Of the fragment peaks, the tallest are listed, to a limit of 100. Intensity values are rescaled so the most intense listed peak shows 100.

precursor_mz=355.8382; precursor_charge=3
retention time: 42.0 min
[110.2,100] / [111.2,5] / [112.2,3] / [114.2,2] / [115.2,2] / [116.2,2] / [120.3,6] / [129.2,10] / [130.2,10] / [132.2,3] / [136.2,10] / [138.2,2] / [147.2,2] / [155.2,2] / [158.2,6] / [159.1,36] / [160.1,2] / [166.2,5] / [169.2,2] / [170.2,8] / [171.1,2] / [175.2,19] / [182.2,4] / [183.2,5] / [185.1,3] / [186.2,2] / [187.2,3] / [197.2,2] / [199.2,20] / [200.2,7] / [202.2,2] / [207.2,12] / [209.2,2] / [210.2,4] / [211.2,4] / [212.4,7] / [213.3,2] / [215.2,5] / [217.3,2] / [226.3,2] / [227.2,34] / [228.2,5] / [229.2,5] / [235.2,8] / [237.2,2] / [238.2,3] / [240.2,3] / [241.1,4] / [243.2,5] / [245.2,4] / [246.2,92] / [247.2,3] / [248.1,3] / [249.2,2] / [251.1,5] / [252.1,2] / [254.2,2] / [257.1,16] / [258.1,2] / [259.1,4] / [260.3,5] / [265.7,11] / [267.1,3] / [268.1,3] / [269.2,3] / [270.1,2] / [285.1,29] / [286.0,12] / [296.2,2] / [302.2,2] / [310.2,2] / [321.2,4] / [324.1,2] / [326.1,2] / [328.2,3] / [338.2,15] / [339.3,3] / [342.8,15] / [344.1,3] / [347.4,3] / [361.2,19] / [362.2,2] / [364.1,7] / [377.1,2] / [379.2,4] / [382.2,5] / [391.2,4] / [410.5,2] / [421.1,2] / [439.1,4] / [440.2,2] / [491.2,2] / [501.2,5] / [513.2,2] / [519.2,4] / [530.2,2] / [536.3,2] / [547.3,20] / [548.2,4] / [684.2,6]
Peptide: HFPHWDAR, very high, 99%
Mods: none | Precursor mass error: -1.2 ppm | Order not shown by the fragments: H1-F2
Fragment ions: 175.2 (y1); 246.2 (y2); 361.2 (y3); 547.3 (y4); 684.2 (y5); 342.8 (y5++); 285.1 (b2); 382.2 (b3); 519.2 (b4); 257.1 (a2); 110.2 (imm H); 159.1 (imm W); 362.2 (y3 iso1); 548.2 (y4 iso1)

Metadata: The sample was taken from Salmonella phage SPN3US. Experimental condition: material: cells; medium: M9CA medium with glucose. Protein cleavage by trypsin. Instrument = Orbitrap Fusion Lumos. Fragment tolerance: 0.5 m/z.